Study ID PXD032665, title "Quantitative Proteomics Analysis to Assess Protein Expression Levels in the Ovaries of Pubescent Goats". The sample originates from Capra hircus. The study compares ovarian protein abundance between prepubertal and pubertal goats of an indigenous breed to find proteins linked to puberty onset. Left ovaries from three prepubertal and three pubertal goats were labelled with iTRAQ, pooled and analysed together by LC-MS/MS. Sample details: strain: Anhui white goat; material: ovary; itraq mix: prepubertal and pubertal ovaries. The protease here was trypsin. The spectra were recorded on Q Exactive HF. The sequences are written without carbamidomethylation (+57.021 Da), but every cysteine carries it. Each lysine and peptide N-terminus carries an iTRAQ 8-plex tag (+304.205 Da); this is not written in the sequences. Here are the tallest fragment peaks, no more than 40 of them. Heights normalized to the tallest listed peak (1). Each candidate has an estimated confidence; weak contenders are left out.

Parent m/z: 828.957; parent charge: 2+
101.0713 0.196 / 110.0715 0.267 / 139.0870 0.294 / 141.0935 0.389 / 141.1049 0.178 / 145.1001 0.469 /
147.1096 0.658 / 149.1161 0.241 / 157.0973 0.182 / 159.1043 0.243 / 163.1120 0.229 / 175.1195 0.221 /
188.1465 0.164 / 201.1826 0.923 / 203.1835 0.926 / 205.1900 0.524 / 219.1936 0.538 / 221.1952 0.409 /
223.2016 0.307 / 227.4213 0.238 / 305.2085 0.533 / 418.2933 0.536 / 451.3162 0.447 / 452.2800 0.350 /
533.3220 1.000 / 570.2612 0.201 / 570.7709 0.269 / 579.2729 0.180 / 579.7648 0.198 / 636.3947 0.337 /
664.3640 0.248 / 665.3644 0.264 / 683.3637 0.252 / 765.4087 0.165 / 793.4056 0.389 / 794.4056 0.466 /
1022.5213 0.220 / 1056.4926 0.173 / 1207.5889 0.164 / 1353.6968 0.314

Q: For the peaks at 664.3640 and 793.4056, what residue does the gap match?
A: The peaks are 129.0416 apart, matching glutamate (E) with residue mass 129.0426.

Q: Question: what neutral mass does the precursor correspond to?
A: (m/z − 1.00728) × 2 = 1655.899 Da.

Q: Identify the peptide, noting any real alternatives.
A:
1. LDMEIDGQK: confident

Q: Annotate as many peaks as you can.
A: 451.3162 is y1 +K | 636.3947 is y3 +GQ | 418.2933 is b1 +L | 533.3220 is b2 +D | 664.3640 is b3 +M | 793.4056 is b4 +E | 765.4087 is a4 | 101.0713 is Q immonium